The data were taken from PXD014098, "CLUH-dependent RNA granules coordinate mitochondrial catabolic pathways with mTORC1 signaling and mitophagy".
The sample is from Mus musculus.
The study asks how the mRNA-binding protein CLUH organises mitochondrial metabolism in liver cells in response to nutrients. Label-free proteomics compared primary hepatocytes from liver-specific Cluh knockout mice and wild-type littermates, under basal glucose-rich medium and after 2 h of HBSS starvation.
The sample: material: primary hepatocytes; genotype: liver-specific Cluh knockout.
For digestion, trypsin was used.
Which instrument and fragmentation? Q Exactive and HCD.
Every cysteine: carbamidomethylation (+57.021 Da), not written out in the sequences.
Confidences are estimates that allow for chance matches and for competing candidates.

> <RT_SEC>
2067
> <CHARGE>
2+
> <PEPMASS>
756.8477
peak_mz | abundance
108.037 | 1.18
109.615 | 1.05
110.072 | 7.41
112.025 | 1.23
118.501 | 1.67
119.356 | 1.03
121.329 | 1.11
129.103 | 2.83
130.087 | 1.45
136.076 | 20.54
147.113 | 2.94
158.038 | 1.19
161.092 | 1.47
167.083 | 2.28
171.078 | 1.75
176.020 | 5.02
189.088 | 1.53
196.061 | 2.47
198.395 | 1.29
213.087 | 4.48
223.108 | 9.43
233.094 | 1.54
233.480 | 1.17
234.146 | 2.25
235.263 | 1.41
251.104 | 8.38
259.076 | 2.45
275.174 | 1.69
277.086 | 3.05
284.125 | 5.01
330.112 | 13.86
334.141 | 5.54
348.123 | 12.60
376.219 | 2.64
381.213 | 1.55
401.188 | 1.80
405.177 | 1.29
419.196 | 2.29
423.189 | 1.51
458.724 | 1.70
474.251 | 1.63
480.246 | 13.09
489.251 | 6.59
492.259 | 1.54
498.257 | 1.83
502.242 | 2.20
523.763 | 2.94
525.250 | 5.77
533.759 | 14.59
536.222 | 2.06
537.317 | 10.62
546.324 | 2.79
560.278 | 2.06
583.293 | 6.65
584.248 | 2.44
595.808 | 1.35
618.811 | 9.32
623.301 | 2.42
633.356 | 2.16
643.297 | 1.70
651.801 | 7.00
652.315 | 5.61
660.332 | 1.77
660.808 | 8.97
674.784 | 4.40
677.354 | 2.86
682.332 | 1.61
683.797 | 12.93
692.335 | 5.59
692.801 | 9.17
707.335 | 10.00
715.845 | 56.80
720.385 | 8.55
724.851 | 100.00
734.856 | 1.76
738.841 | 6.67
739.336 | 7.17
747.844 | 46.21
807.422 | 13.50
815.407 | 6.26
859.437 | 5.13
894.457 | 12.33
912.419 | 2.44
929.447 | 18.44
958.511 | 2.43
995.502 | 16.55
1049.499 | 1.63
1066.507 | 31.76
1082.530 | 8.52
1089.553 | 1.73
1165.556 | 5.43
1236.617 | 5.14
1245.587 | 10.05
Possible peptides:
#1 EM[Oxidation]AVHNYDRFSK (99%)
Modified residues: oxidation on M2
Precursor error: -1.2 ppm
Organism: Mus musculus
Precursor neutral mass: 1511.681 Da
Order taken from the database: Y7-D8
Peak assignments:
110.07,Imm-H
129.10,y1-H2O
130.09,y1-NH3
136.08,Imm-Y
147.11,y1
213.09,b2-CH4SO
234.15,y2
259.08,b2-H2O
277.09,b2
284.13,b3-CH4SO
330.11,b3-H2O
348.12,b3
381.21,y3
525.25,y8-NH3++
533.76,y8++
537.32,y4
583.29,y9++
584.25,b5
618.81,y10++
660.33,y11-CH4SO++
683.80,b11++
692.34,y11++
724.85,precursor-CH4SO++
747.84,precursor-H2O++
815.41,y6
912.42,y7-NH3
929.45,y7
1066.51,y8
1236.62,y10